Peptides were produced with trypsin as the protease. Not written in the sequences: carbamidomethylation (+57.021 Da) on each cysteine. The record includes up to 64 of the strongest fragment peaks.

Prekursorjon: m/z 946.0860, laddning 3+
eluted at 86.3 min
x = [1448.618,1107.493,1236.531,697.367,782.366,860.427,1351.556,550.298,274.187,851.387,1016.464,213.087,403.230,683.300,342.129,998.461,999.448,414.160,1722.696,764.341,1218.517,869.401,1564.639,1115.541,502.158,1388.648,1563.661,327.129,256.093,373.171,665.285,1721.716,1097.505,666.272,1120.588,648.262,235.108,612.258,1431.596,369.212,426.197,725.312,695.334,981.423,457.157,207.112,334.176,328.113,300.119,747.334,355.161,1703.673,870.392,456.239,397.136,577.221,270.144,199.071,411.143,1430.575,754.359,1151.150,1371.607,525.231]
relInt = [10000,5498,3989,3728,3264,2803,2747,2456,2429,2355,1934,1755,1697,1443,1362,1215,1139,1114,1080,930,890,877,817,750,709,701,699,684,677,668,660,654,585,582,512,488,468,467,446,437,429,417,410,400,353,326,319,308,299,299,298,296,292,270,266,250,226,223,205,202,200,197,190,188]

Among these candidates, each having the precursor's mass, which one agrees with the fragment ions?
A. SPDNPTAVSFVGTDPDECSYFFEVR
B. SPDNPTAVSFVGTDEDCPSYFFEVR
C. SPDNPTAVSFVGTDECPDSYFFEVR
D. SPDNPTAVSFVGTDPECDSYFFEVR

It's A: SPDNPTAVSFVGTDPDECSYFFEVR. For the b and y ions, the match counts are 20 for A, 17 for B, 17 for C and 18 for D.

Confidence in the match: confident, 99%
Peaks accounted for:
- 207.112: int. SF-CO
- 213.087: int. PD
- 235.108: int. SF
- 270.144: int. PTA
- 274.187: y(2)
- 300.119: b(3)
- 327.129: int. PDN
- 328.113: int. DPD
- 334.176: int. VSF
- 342.129: int. PDE
- 369.212: int. PTAV
- 373.171: int. VGTD
- 397.136: b(4)-NH3
- 403.230: y(3)
- 414.160: b(4)
- 457.157: int. DPDE
- 502.158: int. PDEC
- 525.231: int. PDNPT
- 550.298: y(4)
- 612.258: b(6)
- 665.285: b(7)-H2O
- 666.272: b(7)-NH3
- 683.300: b(7)
- 697.367: y(5)
- 782.366: b(8)
- 851.387: b(9)-H2O
- 860.427: y(6)
- 869.401: b(9)
- 998.461: b(10)-H2O
- 999.448: b(10)-NH3
- 1016.464: b(10)
- 1107.493: y(8)
- 1115.541: b(11)
- 1218.517: y(9)-H2O
- 1236.531: y(9)
- 1351.556: y(10)
- 1371.607: b(14)-NH3
- 1388.648: b(14)
- 1431.596: y(11)-NH3
- 1448.618: y(11)
- 1563.661: y(12)
- 1703.673: y(14)-H2O
- 1721.716: y(14)